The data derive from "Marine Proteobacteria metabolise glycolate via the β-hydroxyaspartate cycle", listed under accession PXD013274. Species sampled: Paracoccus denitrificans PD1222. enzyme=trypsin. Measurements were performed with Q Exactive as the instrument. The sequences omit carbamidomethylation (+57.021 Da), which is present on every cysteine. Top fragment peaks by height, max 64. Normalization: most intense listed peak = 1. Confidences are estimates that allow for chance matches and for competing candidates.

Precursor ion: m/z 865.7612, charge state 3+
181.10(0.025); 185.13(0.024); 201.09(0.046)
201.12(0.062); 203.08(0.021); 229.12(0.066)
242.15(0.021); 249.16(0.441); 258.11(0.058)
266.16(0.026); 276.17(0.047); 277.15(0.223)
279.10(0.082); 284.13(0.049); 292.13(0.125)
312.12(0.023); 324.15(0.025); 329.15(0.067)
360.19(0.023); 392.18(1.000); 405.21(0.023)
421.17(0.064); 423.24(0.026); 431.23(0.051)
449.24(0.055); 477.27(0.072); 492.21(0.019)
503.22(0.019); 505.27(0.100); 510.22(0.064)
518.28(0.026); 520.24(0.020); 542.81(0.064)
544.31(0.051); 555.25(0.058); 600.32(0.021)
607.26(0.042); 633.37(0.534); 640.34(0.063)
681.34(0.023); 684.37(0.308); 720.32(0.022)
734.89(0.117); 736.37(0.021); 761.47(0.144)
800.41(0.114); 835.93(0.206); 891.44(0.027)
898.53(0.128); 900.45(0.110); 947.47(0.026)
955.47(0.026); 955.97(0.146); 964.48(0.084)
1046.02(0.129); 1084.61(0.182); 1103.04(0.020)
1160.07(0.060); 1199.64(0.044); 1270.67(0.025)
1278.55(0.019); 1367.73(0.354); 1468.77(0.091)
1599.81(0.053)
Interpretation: LYDLYQEAMTPADWHKPIFTR (high, 99%)
Calculated monoisotopic mass: 2594.2628 Da | Precursor error: -0.4 ppm | Matched intensity: 91% | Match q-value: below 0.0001 | Source protein: N-acetylneuraminate synthase (Pden_3556, A1B7Y2) | Residues: 82-102 | Organism: Paracoccus denitrificans | Measured neutral mass: 2594.262 Da
Marked peaks:
181.10(0.025) (?); 185.13(0.024) (?); 201.09(0.046) (internal EA)
201.12(0.062) (internal DL-28); 203.08(0.021) (internal AM); 229.12(0.066) (internal DL)
242.15(0.021) (?); 249.16(0.441) (a2); 258.11(0.058) (internal QE)
266.16(0.026) (internal HK); 276.17(0.047) (y2); 277.15(0.223) (b2)
279.10(0.082) (internal YD); 284.13(0.049) (internal PAD); 292.13(0.125) (internal YQ)
312.12(0.023) (?); 324.15(0.025) (internal WH); 329.15(0.067) (internal QEA)
360.19(0.023) (?); 392.18(1.000) (b3); 405.21(0.023) (internal LYQ)
421.17(0.064) (internal YQE); 423.24(0.026) (y3); 431.23(0.051) (?)
449.24(0.055) (?); 477.27(0.072) (a4); 492.21(0.019) (internal YQEA)
503.22(0.019) (?); 505.27(0.100) (b4); 510.22(0.064) (?)
518.28(0.026) (?); 520.24(0.020) (internal DLYQ); 542.81(0.064) (y8^2+)
544.31(0.051) (?); 555.25(0.058) (internal YDLY); 600.32(0.021) (y9^2+)
607.26(0.042) (internal PADWH); 633.37(0.534) (y5); 640.34(0.063) (?)
681.34(0.023) (?); 684.37(0.308) (y11^2+); 720.32(0.022) (?)
734.89(0.117) (y12^2+); 736.37(0.021) (?); 761.47(0.144) (y6)
800.41(0.114) (y13^2+); 835.93(0.206) (y14^2+); 891.44(0.027) (y15-18^2+)
898.53(0.128) (y7); 900.45(0.110) (y15^2+); 947.47(0.026) (?)
955.47(0.026) (y16-18^2+); 955.97(0.146) (y16-17^2+); 964.48(0.084) (y16^2+)
1046.02(0.129) (y17^2+); 1084.61(0.182) (y8); 1103.04(0.020) (?)
1160.07(0.060) (y19^2+); 1199.64(0.044) (y9); 1270.67(0.025) (y10)
1278.55(0.019) (?); 1367.73(0.354) (y11); 1468.77(0.091) (y12)
1599.81(0.053) (y13)